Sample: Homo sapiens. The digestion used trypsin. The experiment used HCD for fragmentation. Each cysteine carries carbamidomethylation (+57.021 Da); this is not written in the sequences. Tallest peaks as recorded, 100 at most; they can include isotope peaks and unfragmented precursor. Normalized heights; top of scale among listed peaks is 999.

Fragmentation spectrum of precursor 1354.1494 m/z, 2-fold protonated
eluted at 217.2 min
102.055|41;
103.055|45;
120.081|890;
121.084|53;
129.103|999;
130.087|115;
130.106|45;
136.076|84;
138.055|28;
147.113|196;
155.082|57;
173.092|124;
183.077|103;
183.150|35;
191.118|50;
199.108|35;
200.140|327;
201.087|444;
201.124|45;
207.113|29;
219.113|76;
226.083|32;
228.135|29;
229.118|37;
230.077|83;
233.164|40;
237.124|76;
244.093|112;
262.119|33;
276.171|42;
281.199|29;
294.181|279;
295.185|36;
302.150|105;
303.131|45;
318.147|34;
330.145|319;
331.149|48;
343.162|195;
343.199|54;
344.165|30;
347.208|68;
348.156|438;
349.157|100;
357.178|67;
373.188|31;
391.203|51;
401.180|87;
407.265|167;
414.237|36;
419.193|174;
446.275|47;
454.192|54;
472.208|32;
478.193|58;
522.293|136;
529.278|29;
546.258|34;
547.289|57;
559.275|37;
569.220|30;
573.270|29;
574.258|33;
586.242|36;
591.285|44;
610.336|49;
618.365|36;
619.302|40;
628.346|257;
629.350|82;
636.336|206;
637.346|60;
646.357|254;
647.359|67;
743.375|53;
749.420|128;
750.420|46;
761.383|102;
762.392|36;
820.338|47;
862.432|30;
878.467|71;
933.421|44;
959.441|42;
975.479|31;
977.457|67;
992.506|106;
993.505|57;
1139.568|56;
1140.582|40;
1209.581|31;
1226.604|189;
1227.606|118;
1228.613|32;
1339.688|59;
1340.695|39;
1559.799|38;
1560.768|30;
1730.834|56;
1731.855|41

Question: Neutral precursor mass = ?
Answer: Computed: 2706.284 Da. Method: (m/z − 1.00728) × 2.

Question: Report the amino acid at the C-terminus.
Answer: Residue: lysine (K).

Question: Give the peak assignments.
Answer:
* 102.06 = a1
* 120.08 = imm F
* 121.08 = imm F isotope
* 129.10 = y1-H2O
* 130.09 = y1-NH3
* 130.11 = y1-H2O isotope
* 136.08 = imm Y
* 147.11 = y1
* 173.09 = a2
* 183.08 = b2-H2O
* 191.12 = internal AF-CO
* 200.14 = internal AK
* 201.09 = b2
* 201.12 = internal IS
* 219.11 = internal AF
* 226.08 = internal NE-H2O
* 228.14 = internal LN
* 229.12 = internal DL
* 230.08 = internal ND
* 244.09 = internal NE
* 262.12 = internal FN
* 276.17 = y2-H2O
* 294.18 = y2
* 295.19 = y2 isotope
* 330.15 = b3-H2O
* 331.15 = b3-H2O isotope
* 343.16 = internal LND
* 343.20 = internal KVD
* 344.17 = internal LND isotope
* 347.21 = internal FAK
* 348.16 = b3
* 349.16 = b3 isotope
* 357.18 = internal NEL
* 401.18 = b4-H2O
* 407.27 = y3
* 414.24 = internal AKVD
* 419.19 = b4
* 446.28 = internal FAKV
* 478.19 = internal SFNE
* 522.29 = y4
* 529.28 = b5-H2O
* 547.29 = b5
* 618.37 = a6
* 628.35 = b6-H2O
* 629.35 = b6-H2O isotope
* 636.34 = y5
* 646.36 = b6
* 647.36 = b6 isotope
* 743.38 = b7-H2O
* 749.42 = y6
* 750.42 = y6 isotope
* 761.38 = b7
* 762.39 = b7 isotope
* 862.43 = b8
* 878.47 = y7
* 959.44 = b9-H2O
* 975.48 = y8-NH3
* 977.46 = b9
* 992.51 = y8
* 993.51 = y8 isotope
* 1139.57 = y9
* 1209.58 = y10-NH3
* 1226.60 = y10
* 1227.61 = y10 isotope
* 1228.61 = y10 2nd isotope
* 1339.69 = y11
* 1340.70 = y11 isotope
* 1730.83 = y15

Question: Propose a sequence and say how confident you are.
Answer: EAFAKVDTDGNGYISFNELNDLFK
Estimated confidence: high